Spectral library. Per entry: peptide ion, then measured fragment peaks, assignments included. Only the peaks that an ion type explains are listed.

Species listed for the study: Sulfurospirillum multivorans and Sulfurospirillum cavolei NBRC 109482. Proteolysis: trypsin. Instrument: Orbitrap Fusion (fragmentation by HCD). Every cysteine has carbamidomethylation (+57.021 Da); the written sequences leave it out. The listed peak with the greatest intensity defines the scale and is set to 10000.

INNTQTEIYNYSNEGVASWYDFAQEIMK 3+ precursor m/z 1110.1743
- 129.102 Th, 1581 (y1-H2O)
- 136.076 Th, 3544 (imm Y)
- 147.113 Th, 2566 (y1)
- 159.092 Th, 4255 (imm W)
- 228.134 Th, 2390 (b2)
- 244.093 Th, 3123 (int. NE)
- 258.108 Th, 1724 (int. QE)
- 274.118 Th, 1459 (int. SW)
- 278.113 Th, 1710 (int. YN)
- 278.153 Th, 3822 (y2)
- 301.114 Th, 1497 (int. NEG)
- 357.177 Th, 5684 (int. EGVA)
- 391.237 Th, 2029 (y3)
- 520.280 Th, 3162 (y4)
- 571.284 Th, 1931 (b5)
- 648.339 Th, 2129 (y5)
- 719.376 Th, 3395 (y6)
- 783.364 Th, 1743 (b7-H2O)
- 784.346 Th, 2757 (b7-NH3)
- 801.375 Th, 2595 (b7)
- 866.445 Th, 4204 (y7)
- 896.447 Th, 1459 (b8-H2O)
- 897.431 Th, 2573 (b8-NH3)
- 914.458 Th, 2693 (b8)
- 981.471 Th, 7400 (y8)
- 1144.535 Th, 10000 (y9)
- 1330.615 Th, 3582 (y10)
- 1417.646 Th, 4973 (y11)
- 1488.683 Th, 5112 (y12)
- 1489.686 Th, 5877 (y12 13C)
Certainty: very strong

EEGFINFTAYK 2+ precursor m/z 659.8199
- 120.081 Th, 7563 (imm F)
- 129.102 Th, 2786 (y1-H2O)
- 130.086 Th, 1217 (y1-NH3)
- 136.076 Th, 1771 (imm Y)
- 147.113 Th, 2927 (y1)
- 200.139 Th, 909 (int. IN-CO)
- 228.134 Th, 927 (int. IN)
- 231.098 Th, 4287 (a2)
- 241.082 Th, 4065 (b2-H2O)
- 259.092 Th, 1755 (b2)
- 262.119 Th, 814 (int. NF)
- 298.103 Th, 1722 (b3-H2O)
- 310.176 Th, 2966 (y2)
- 316.114 Th, 1178 (b3)
- 381.213 Th, 2302 (y3)
- 445.172 Th, 2791 (b4-H2O)
- 482.261 Th, 3076 (y4)
- 629.330 Th, 3167 (y5)
- 726.346 Th, 969 (y6-NH3)
- 743.373 Th, 10000 (y6)
- 856.458 Th, 7598 (y7)
- 1003.527 Th, 842 (y8)
- 1060.548 Th, 4658 (y9)
Certainty: very strong

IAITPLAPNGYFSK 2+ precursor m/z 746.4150
- 120.081 Th, 1300 (imm F)
- 129.102 Th, 1096 (y1-H2O)
- 136.076 Th, 976 (imm Y)
- 147.113 Th, 773 (y1)
- 157.134 Th, 2255 (a2)
- 183.149 Th, 1311 (int. PL-CO)
- 185.129 Th, 5815 (b2)
- 187.144 Th, 936 (int. IT-CO)
- 197.128 Th, 598 (int. IT-H2O)
- 211.144 Th, 1322 (int. PL)
- 215.139 Th, 2930 (int. IT)
- 234.145 Th, 464 (y2)
- 268.165 Th, 714 (int. AIT-H2O)
- 282.181 Th, 1472 (int. PLA)
- 286.176 Th, 1759 (int. AIT)
- 298.212 Th, 2369 (b3)
- 312.192 Th, 535 (int. ITP)
- 381.213 Th, 645 (y3)
- 381.250 Th, 842 (b4-H2O)
- 383.229 Th, 585 (int. AITP)
- 399.260 Th, 2211 (b4)
- 547.288 Th, 2625 (y10++)
- 597.812 Th, 798 (y11++)
- 601.299 Th, 583 (y5)
- 812.395 Th, 7573 (y7)
- 883.432 Th, 3726 (y8)
- 996.515 Th, 1177 (y9)
- 1093.568 Th, 10000 (y10)
- 1194.616 Th, 2100 (y11)
Certainty: very strong